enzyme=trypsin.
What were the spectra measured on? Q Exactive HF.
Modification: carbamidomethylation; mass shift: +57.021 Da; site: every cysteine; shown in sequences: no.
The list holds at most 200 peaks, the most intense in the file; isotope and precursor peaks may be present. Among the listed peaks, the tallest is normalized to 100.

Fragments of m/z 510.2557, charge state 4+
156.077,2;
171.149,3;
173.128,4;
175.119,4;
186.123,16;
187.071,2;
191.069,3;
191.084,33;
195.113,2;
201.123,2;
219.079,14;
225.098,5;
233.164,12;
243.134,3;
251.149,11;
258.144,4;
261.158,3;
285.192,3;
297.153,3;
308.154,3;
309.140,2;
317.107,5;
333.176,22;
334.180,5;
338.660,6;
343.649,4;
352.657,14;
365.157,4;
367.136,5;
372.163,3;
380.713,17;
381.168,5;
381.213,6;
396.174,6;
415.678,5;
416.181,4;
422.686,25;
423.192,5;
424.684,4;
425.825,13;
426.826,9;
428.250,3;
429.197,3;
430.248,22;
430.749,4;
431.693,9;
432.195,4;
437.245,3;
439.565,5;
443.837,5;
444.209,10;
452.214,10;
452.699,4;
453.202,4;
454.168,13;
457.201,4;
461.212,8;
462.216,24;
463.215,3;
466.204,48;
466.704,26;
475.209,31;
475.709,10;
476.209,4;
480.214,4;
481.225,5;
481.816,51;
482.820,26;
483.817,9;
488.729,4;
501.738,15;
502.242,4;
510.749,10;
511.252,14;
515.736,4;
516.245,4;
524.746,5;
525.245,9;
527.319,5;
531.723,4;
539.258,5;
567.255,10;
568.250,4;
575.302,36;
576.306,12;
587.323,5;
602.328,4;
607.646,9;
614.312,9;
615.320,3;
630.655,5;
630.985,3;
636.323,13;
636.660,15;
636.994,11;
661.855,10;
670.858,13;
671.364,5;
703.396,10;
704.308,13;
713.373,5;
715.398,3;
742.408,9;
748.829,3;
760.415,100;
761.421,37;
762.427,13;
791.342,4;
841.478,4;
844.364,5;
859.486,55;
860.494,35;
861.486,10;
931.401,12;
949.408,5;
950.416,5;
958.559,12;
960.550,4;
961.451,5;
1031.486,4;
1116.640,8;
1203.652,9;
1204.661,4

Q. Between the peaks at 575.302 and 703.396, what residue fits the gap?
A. A gap of 128.094 fits lysine (K), residue mass 128.095.

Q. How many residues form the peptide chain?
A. 20 residues long.

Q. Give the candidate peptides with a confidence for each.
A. MSGGDHLHSGTVVGKLEGEK (0.99)

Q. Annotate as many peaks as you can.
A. 173.13 internal TV-CO, 186.12 internal GK, 187.07 internal EG, 191.08 a2, 201.12 internal TV, 219.08 b2, 225.10 internal HS, 243.13 internal LE, 251.15 internal HL, 258.14 y2-H2O, 285.19 internal VGK, 317.11 internal SGGD, 333.18 y3, 334.18 y3 M+1, 367.14 internal GGDH, 380.71 y7^2+, 381.21 y7^2+ M+1, 428.25 internal GKLE, 429.20 internal LEGE, 430.25 y8^2+, 430.75 y8^2+ M+1, 444.21 y4-H2O, 462.22 y4, 463.22 y4 M+1, 531.72 b11-H2O^2+, 575.30 y5, 576.31 y5 M+1, 602.33 y12^2+, 636.32 y19^3+, 636.66 y19^3+ M+1, 636.99 y19^3+ M+2, 661.86 y13-H2O^2+, 670.86 y13^2+, 671.36 y13^2+ M+1, 703.40 y6, 742.41 y7-H2O, 760.42 y7, 761.42 y7 M+1, 762.43 y7 M+2, 841.48 y8-H2O, 859.49 y8, 860.49 y8 M+1, 958.56 y9, 1203.65 y12, 1204.66 y12 M+1

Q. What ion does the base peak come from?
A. At m/z 760.415: y7, corresponding to the last 7 residues (GKLEGEK), charge 1+.